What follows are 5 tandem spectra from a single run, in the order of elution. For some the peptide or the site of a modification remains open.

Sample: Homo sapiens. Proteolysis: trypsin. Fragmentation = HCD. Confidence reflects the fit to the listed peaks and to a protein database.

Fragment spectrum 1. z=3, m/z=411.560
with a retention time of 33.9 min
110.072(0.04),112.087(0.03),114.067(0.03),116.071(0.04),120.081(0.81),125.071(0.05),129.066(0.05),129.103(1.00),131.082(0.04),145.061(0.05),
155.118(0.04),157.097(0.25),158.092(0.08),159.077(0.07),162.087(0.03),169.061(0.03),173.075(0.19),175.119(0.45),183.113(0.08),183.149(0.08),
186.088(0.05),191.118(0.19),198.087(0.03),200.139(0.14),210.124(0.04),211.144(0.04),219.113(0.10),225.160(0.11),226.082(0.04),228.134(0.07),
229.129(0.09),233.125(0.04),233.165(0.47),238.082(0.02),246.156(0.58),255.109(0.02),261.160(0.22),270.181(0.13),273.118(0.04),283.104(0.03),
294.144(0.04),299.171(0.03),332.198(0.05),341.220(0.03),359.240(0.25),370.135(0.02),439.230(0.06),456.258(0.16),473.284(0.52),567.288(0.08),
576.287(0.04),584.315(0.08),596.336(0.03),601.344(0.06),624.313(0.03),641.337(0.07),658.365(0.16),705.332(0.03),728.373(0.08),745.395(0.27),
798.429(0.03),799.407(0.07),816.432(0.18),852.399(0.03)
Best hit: GVLFASGQNLAR 90%
Fragment assignments: 112.087 [immonium R-NH3] | 120.081 [immonium F] | 129.103 [a2] | 131.082 [AS-CO internal] | 145.061 [SG internal] | 157.097 [b2] | 158.092 [y1-NH3] | 159.077 [AS internal] | 175.119 [y1] | 186.088 [GQ internal] | 191.118 [FA-CO internal] | 200.139 [NL-CO internal] | 219.113 [FA internal] | 228.134 [NL internal] | 229.129 [y2-NH3] | 233.165 [LF-CO internal] | 246.156 [y2] | 255.109 [SGQ-H2O internal] | 261.160 [LF internal] | 270.181 [b3] | 273.118 [SGQ internal] | 299.171 [NLA internal] | 332.198 [LFA internal] | 359.240 [y3] | 456.258 [y4-NH3] | 473.284 [y4] | 584.315 [y5-NH3] | 601.344 [y5] | 641.337 [y6-NH3] | 658.365 [y6] | 728.373 [y7-NH3] | 745.395 [y7] | 798.429 [y8-H2O] | 799.407 [y8-NH3] | 816.432 [y8]

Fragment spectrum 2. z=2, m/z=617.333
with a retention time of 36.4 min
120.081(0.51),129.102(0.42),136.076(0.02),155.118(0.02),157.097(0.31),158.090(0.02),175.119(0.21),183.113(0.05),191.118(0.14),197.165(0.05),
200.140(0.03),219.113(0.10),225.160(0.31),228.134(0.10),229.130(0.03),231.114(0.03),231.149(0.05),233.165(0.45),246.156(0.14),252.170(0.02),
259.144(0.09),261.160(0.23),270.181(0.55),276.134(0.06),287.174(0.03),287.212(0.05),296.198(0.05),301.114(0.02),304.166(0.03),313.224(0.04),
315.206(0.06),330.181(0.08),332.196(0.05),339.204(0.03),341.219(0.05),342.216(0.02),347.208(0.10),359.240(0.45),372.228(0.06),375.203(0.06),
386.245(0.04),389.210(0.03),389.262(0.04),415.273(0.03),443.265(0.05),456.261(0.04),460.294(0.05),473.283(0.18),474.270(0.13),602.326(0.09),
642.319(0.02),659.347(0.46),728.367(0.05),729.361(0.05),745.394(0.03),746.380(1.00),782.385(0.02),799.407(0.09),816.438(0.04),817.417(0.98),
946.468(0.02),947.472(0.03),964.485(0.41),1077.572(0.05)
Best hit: GVLFASGQN(deam)LAR 60% / GVLFASGQ(deam)NLAR 35%
Fragment assignments for the leading candidate: 120.081 [immonium F] | 129.102 [a2] | 157.097 [b2] | 158.090 [y1-NH3] | 175.119 [y1] | 191.118 [FA-CO internal] | 219.113 [FA internal] | 229.130 [y2-NH3] | 233.165 [LF-CO internal] | 246.156 [y2] | 252.170 [b3-H2O] | 261.160 [LF internal] | 270.181 [b3] | 301.114 [GQN(deam) internal] | 330.181 [y6^2] | 332.196 [LFA internal] | 342.216 [y3-NH3] | 359.240 [y3] | 474.270 [y4] | 602.326 [y5] | 642.319 [y6-NH3] | 659.347 [y6] | 728.367 [y7-H2O] | 746.380 [y7] | 799.407 [y8-H2O] | 817.417 [y8] | 946.468 [y9-H2O] | 947.472 [y9-H2O isotope] | 964.485 [y9] | 1077.572 [y10]

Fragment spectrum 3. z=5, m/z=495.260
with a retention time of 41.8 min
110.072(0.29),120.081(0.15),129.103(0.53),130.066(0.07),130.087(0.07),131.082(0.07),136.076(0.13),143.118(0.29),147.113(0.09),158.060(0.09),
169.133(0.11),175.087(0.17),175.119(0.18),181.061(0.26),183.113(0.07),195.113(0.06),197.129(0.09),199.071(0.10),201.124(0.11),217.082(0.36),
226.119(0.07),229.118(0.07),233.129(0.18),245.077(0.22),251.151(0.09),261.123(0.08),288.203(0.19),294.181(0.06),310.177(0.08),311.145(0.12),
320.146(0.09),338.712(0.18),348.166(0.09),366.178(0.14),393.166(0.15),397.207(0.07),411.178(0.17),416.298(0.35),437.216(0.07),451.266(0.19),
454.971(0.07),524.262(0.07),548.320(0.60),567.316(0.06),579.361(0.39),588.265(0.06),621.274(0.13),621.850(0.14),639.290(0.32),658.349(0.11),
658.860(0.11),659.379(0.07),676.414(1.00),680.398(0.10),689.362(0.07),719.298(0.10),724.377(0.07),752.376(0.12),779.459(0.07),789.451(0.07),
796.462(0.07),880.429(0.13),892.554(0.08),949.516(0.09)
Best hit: W(ox)AHLDIAGVMTNKDEVPYLRK 70% / WAH(ox)LDIAGVMTNKDEVPYLRK 15%
Fragment assignments for the leading candidate: 110.072 [immonium H] | 129.103 [y1-H2O] | 130.087 [y1-NH3] | 136.076 [immonium Y] | 147.113 [y1] | 169.133 [VP-CO internal] | 175.087 [a1] | 197.129 [VP internal] | 201.124 [LD-CO internal] | 217.082 [DE-CO internal] | 229.118 [LD internal] | 233.129 [PY-CO internal] | 245.077 [DE internal] | 251.151 [HL internal] | 261.123 [PY internal] | 311.145 [b5-H2O^2] | 320.146 [b5^2] | 338.712 [y5^2] | 366.178 [HLD internal] | 393.166 [b3-H2O] | 411.178 [b3] | 416.298 [y3] | 437.216 [AHLD internal] | 524.262 [b4] | 579.361 [y4] | 621.274 [b5-H2O] | 639.290 [b5] | 676.414 [y5] | 724.377 [a6] | 752.376 [b6] | 880.429 [b8]

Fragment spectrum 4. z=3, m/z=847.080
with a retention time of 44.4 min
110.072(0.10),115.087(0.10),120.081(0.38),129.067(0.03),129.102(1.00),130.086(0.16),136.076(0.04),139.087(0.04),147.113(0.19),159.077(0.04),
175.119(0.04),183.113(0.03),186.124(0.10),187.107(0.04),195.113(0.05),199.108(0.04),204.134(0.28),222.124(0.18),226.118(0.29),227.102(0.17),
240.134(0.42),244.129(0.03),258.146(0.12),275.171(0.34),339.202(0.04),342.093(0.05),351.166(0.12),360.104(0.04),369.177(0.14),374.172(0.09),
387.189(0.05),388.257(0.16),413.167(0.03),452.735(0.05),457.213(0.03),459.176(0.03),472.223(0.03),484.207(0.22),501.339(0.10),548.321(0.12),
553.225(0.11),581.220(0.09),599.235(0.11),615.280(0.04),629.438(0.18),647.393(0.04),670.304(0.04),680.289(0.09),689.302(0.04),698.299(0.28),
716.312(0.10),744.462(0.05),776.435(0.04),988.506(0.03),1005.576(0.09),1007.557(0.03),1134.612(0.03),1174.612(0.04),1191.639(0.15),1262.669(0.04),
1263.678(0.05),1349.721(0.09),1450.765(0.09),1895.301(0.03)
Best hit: EKEDDVPQ(deam)FTSAGENFDKLLAGK 70% / EKEDDVPQFTSAGENFDKLLAGK with an M+1 precursor 30%
Fragment assignments for the leading candidate: 120.081 [immonium F] | 129.067 [AG internal] | 129.102 [y1-H2O] | 130.086 [y1-NH3] | 147.113 [y1] | 159.077 [SA internal] | 186.124 [y2-H2O] | 187.107 [y2-NH3] | 199.108 [PQ(deam)-CO internal] | 204.134 [y2] | 227.102 [PQ(deam) internal] | 240.134 [b2-H2O] | 244.129 [DK internal] | 258.146 [b2] | 275.171 [y3] | 342.093 [EDD-H2O internal] | 360.104 [EDD internal] | 369.177 [b3-H2O] | 374.172 [PQ(deam)F internal] | 387.189 [b3] | 388.257 [y4] | 459.176 [EDDV internal] | 484.207 [b4-H2O] | 501.339 [y5] | 599.235 [b5-H2O] | 629.438 [y6] | 698.299 [b6-H2O] | 716.312 [b6] | 744.462 [y7] | 1005.576 [y9] | 1134.612 [y10] | 1174.612 [y11-NH3] | 1191.639 [y11] | 1262.669 [y12] | 1263.678 [y12 isotope] | 1349.721 [y13] | 1450.765 [y14]

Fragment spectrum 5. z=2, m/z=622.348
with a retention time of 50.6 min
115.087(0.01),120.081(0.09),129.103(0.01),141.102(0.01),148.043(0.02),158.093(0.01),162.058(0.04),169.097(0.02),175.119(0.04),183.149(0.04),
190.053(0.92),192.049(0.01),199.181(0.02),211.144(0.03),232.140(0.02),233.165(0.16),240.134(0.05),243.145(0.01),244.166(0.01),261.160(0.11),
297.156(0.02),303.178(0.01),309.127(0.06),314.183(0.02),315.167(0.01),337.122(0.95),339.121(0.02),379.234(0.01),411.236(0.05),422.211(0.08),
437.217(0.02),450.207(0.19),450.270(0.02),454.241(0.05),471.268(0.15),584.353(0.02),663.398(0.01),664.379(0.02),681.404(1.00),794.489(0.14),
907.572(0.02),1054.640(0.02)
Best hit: (ac)-M(ox)FLLPLPAAGR 99%
Fragment assignments: 120.081 [immonium F] | 141.102 [PA-CO internal] | 158.093 [y1-NH3] | 162.058 [a1] | 169.097 [PA internal] | 175.119 [y1] | 183.149 [LP-CO internal] | 190.053 [b1] | 211.144 [LP internal] | 232.140 [y2] | 233.165 [FL-CO internal] | 240.134 [PAA internal] | 261.160 [FL internal] | 297.156 [PAAG internal] | 303.178 [y3] | 309.127 [a2] | 337.122 [b2] | 379.234 [PLPA internal] | 422.211 [a3] | 450.207 [b3] | 450.270 [PLPAA internal] | 454.241 [y5-NH3] | 471.268 [y5] | 584.353 [y6] | 664.379 [y7-NH3] | 681.404 [y7] | 794.489 [y8] | 907.572 [y9] | 1054.640 [y10]